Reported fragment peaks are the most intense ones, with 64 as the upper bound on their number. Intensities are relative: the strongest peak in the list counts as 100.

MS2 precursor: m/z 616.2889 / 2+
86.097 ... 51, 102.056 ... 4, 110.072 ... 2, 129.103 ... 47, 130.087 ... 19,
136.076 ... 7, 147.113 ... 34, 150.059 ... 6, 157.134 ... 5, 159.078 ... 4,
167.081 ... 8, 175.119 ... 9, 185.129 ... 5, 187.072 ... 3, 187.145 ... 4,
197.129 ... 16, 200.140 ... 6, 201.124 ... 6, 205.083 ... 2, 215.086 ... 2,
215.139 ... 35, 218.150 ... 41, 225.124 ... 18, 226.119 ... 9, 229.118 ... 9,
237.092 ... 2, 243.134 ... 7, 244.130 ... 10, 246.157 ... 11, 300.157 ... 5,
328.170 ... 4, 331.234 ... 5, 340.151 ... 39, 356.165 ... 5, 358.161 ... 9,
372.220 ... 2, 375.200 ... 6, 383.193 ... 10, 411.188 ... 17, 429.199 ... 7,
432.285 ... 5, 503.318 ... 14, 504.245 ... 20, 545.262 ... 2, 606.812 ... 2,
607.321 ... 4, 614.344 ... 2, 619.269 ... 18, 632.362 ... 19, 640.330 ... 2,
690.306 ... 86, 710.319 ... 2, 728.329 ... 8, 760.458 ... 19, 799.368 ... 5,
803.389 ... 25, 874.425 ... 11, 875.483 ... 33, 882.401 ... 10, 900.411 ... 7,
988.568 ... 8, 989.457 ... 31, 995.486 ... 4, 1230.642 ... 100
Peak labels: 175.119 (y1); 246.157 (y2); 375.200 (y3); 504.245 (y4); 619.269 (y5); 690.306 (y6); 803.389 (y7); 874.425 (y8); 989.457 (y9); 243.134 (b2); 358.161 (b3); 429.199 (b4); 225.124 (b2-H2O); 340.151 (b3-H2O); 411.188 (b4-H2O); 102.056 (a1); 215.139 (a2); 157.134 (internal-AI-CO); 159.078 (internal-DA-CO); 185.129 (internal-AI); 187.072 (internal-DA); 201.124 (internal-LD-CO); 229.118 (internal-LD); 300.157 (internal-LDA); 86.097 (imm. L/I)
Best candidate: ELDAIADEEAR 0.90
PTMs: none; Calculated mass: 1230.5728 Da; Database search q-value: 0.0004; Source protein: Carbonic anhydrase (cas2, C1L336); Protein positions: 206-216; Precursor neutral mass: 1230.563 Da; Residues the ladder does not order: E1-L2

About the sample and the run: Material from Sordaria macrospora was analysed. Sample conditions: material: mycelium; medium: Sordaria Westergaard's medium with 50 nM biotin and 40 mg/L arginine; time: 4 days growth; treatment: biotin boost 10 µM, 30 min; extract: biotin affinity purification (Strep-Tactin). Protease: trypsin. Recorded on Q Exactive HF. Charge deconvolution was applied to those fragments whose charge was readable.